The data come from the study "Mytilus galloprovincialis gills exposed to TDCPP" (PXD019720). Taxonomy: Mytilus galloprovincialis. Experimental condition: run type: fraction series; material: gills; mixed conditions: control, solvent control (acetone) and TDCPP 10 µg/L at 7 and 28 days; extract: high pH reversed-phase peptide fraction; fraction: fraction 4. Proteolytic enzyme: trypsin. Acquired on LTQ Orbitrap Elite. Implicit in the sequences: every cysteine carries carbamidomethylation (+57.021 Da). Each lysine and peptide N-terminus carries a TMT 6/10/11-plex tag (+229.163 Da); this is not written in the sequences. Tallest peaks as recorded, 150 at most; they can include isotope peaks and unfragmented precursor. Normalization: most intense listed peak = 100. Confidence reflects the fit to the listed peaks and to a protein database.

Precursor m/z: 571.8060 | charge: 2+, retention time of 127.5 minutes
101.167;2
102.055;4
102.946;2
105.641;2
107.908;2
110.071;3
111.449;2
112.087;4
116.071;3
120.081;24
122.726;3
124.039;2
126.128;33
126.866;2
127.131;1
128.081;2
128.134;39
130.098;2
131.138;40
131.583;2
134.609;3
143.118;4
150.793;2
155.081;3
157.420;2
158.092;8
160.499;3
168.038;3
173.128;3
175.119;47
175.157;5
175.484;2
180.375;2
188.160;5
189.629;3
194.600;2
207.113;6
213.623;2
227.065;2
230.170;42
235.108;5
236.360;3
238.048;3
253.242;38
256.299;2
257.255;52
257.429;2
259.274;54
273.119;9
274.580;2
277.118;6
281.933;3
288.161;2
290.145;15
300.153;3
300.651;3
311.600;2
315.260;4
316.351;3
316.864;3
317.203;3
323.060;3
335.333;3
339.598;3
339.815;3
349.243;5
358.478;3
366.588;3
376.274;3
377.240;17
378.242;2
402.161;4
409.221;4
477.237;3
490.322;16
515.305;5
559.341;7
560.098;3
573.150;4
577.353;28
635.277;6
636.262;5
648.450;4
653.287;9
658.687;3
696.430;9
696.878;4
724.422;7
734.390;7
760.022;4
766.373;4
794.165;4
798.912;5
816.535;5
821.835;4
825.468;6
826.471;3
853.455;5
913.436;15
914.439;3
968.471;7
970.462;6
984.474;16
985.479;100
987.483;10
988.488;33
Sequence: FISFEDR
Confidence: very strong, 98%
Modifications: only the fixed ones
Molecular formula: C50[13C]4H80N11[15N]O15
Precursor error: +0.3 ppm
Bonds covered: 6 of 6
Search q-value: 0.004
Species: Mytilus galloprovincialis
Order not shown by the fragments: none
Annotated peaks: E immonium 102.055 | R-NH3 immonium 112.087 | F immonium 120.081 | reporter ion 126.128 | reporter ion 127.131 | reporter ion 128.134 | reporter ion 131.138 | y1-NH3 158.092 | y1 175.119 | intact tag 230.170 | y2-NH3 273.119 | y2 290.145 | a1 349.243 | b1 377.240 | b1 isotope 378.242 | y3-NH3 402.161 | int(ISFE) 477.237 | b2 490.322 | b3-H2O 559.341 | b3 577.353 | y5-H2O 635.277 | y5-NH3 636.262 | y5 653.287 | a4 696.430 | b4 724.422 | y6 766.373